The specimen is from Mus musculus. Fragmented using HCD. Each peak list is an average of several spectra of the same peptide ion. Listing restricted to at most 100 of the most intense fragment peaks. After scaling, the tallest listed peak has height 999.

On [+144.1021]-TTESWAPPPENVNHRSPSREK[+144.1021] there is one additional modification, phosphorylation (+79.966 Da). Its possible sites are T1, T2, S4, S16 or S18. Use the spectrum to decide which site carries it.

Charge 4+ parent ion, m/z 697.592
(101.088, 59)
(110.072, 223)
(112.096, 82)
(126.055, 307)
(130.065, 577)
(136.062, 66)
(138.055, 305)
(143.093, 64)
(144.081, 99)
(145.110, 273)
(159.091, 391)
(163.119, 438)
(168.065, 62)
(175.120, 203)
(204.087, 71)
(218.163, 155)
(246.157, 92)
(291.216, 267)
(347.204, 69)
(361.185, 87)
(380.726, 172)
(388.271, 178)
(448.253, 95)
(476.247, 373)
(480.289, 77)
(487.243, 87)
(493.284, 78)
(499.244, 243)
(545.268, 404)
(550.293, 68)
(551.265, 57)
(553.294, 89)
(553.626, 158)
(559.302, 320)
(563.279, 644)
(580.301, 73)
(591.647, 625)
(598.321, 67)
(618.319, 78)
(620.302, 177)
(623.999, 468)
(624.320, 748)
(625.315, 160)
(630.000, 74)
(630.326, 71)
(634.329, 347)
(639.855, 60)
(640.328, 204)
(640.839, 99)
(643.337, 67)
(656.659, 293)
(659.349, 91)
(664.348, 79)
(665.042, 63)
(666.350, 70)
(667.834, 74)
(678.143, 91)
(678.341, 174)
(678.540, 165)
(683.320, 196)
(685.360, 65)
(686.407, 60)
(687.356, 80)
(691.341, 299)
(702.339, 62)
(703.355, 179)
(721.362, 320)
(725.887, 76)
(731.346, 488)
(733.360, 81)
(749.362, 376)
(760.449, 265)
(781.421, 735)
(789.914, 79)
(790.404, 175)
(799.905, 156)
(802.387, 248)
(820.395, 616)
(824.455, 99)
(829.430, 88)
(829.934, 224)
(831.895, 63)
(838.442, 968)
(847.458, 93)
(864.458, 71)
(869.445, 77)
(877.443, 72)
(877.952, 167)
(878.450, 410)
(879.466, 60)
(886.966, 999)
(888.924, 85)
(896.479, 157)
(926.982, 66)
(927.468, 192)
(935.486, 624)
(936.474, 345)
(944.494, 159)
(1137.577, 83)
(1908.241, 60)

Site = S16; peptide = [+144.1021]-TTESWAPPPENVNHRS[+79.9663]PSREK[+144.1021]. S16 fits y5++ at 380.726 and y5 at 760.449; the alternative, S18, fails to. Looking at b4 at 563.279, y14+++ at 624.320 and b6 at 820.395, the match is with S16, not with S4. S16 fits b4 at 563.279, y14+++ at 624.320 and b6 at 820.395; the alternative, T2, fails to.

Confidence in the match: confident, 99%
Annotation:
mz,ion
291.22,y1
760.45,y5
380.73,y5++
667.83,y9++
624.32,y14+++
656.66,y15+++
246.16,b1
347.20,b2
476.25,b3
563.28,b4
749.36,b5
820.40,b6
493.28,y7-H3PO4++
789.91,y12-H3PO4++
838.44,y13-H3PO4++
886.97,y14-H3PO4++
935.49,y15-H3PO4++
545.27,b4-H2O
731.35,b5-H2O
802.39,b6-H2O
218.16,a1
448.25,a3
721.36,a5
634.33,internal PPPENV
110.07,Imm-H
159.09,Imm-W
145.11,tag ion